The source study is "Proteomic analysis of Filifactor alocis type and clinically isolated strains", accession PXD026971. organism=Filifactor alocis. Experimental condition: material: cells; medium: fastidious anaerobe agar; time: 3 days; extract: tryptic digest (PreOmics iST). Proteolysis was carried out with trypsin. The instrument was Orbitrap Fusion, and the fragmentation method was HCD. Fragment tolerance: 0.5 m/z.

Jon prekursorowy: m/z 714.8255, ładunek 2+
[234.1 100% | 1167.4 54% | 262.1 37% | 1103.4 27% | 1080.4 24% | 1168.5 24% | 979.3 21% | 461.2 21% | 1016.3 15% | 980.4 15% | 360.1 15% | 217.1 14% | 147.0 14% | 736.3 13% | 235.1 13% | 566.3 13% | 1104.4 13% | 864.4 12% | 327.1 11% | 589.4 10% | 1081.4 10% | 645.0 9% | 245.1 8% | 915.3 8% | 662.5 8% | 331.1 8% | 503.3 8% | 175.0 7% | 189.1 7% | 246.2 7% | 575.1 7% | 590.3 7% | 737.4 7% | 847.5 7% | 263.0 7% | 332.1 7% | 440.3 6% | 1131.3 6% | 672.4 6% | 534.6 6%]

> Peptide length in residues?
The peptide is 12 residues long.

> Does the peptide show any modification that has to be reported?
The answer is yes: oxidation on M7.

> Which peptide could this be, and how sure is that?
NFSTDQM(+15.99)QTNVK, confident, 99%

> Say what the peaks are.
147.0 [y1], 234.1 [a2], 245.1 [b2-NH3], 262.1 [b2], 331.1 [b3-H2O], 360.1 [y3], 461.2 [y4], 575.1 [y10-H2O 2+], 589.4 [y5], 736.3 [y6], 737.4 [y6 isotope], 847.5 [y7-NH3], 864.4 [y7], 979.3 [y8], 980.4 [y8 isotope], 1080.4 [y9], 1081.4 [y9 isotope], 1167.4 [y10], 1168.5 [y10 isotope]

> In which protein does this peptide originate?
Uncharacterized protein (HMPREF0389_00722, D6GPU9), residues 254 to 265.

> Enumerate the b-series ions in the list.
b2.